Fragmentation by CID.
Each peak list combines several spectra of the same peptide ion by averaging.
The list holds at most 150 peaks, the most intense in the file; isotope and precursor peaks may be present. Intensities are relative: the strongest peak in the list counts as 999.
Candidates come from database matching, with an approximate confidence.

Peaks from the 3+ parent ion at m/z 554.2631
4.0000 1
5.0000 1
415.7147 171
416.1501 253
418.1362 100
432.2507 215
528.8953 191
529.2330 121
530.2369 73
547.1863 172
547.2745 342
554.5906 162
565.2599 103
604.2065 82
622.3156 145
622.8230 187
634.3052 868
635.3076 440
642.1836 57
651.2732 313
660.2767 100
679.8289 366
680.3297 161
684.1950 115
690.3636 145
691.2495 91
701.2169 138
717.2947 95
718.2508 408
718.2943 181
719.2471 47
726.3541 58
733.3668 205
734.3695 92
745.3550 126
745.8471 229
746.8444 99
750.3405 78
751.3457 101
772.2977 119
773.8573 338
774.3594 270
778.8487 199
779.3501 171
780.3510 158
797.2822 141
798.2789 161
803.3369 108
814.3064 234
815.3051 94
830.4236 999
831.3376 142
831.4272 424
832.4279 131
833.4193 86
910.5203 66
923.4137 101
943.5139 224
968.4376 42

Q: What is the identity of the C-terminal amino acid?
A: R, arginine.

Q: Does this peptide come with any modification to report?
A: No reportable modification.

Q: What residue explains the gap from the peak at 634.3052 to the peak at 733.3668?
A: Taking the difference yields 99.0616, in agreement with valine (V), residue mass 99.0684.

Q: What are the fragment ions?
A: y8++ (415.7147), internal-DYH (416.1501), b4 (418.1362), y4 (432.2507), internal-DYHI (529.2330), internal-DYHI iso1 (530.2369), internal-MDYH (547.1863), y5 (547.2745), y11++ (622.3156), y11++ iso1 (622.8230), y6 (634.3052), y6 iso1 (635.3076), y12++ (679.8289), y12++ iso1 (680.3297), b6-NH3 (701.2169), b6 (718.2508), b6 iso1 (719.2471), y7 (733.3668), y7 iso1 (734.3695), y13++ (745.3550), y14++ (773.8573), y14++ iso1 (774.3594), a7 (803.3369), b7-NH3 (814.3064), b7-NH3 iso1 (815.3051), y8 (830.4236), b7 (831.3376), y8 iso1 (831.4272), y8 iso2 (832.4279), y8 iso3 (833.4193), y9 (943.5139)

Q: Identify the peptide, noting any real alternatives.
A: NGMDYHIPVSDSVAR (0.99)

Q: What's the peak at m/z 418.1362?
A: mz=418.1362; ion=b4; description=the first 4 residues (NGMD), charge 1+